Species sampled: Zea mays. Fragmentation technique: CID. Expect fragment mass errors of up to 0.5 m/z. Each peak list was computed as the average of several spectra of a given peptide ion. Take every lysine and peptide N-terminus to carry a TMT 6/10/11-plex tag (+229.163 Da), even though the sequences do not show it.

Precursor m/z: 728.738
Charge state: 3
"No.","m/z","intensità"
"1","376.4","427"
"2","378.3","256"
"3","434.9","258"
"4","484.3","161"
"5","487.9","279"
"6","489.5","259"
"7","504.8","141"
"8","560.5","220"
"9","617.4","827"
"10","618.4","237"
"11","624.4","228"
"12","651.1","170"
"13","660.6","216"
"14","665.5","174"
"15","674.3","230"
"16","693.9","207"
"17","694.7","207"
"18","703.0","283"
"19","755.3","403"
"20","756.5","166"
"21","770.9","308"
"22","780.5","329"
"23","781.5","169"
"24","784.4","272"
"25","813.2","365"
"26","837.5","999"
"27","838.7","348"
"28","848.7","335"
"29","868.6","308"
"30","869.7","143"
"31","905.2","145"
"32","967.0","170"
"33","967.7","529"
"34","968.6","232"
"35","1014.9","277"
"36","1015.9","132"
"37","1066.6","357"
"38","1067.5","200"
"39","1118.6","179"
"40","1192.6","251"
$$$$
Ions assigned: 376.4: y1 +K, 489.5: y2 +I, 560.5: y3 +A, 617.4: y4 +G, 780.5: y5 +Y, 837.5: y6 +G, 487.9: y7^2+ +H, 1118.6: y9 +GS, 624.4: b4, 755.3: b5 +M, 378.3: b5^2+, 868.6: b6 +L, 434.9: b6^2+, 967.7: b7 +V, 484.3: b7^2+, 1066.6: b8 +V, 674.3: b11^2+ +GSH, 703.0: b12^2+ +G, 784.4: b13^2+ +Y, 813.2: b14^2+ +G, 848.7: b15^2+ +A, 905.2: b16^2+ +I, 1192.6: b10-H2O, 665.5: b11-H2O^2+, 693.9: b12-H2O^2+, 618.4: y4 13C, 756.5: b5 13C, 781.5: y5 13C, 838.7: y6 13C, 869.7: b6 13C, 968.6: b7 13C, 1067.5: b8 13C
Proposed peptide: HGAEMLVVGSHGYGAIK - 99%
PTMs: only the fixed ones; Bond coverage: 12 of 16; Order not fixed by the main ion series: H1-E4, G9-S10